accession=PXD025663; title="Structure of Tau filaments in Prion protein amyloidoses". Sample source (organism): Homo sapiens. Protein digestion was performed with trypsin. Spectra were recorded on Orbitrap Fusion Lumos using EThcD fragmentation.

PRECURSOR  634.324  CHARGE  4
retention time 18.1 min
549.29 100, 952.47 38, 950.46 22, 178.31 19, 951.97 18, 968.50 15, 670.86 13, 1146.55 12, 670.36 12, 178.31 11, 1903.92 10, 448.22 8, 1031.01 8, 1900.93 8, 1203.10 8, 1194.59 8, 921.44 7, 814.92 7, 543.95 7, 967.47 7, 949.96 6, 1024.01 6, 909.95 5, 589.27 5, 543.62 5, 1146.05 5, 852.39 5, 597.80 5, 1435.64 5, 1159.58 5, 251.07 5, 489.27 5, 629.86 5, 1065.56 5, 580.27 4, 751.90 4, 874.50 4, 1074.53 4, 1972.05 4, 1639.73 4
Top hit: VKDEFSVDKEASAHISGDKSGLSK
Probability: 90%
Next best: none
Molecular formula: C108H176N30O40 | Theoretical neutral mass: 2533.2660 Da | Explained intensity: 27% | Bonds covered: 9 of 23 | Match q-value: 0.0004 | Organism: Homo sapiens | Neutral mass: 2533.267 Da | Order not shown by the fragments: V1-K2, D3-E4, S6-K9, A11-K19, G21-L22
Interpreted peaks:
c4	489.27
c10^2	597.80
y14-18^2	670.36
y14-18^2 13C	670.86
z19^2	950.46
z20^2	1024.01
c19^2	1031.01
c9	1065.56
c20^2	1074.53
z22^2	1146.05
z22^2 13C	1146.55
c22^2	1159.58
c10	1194.59
c23^2	1203.10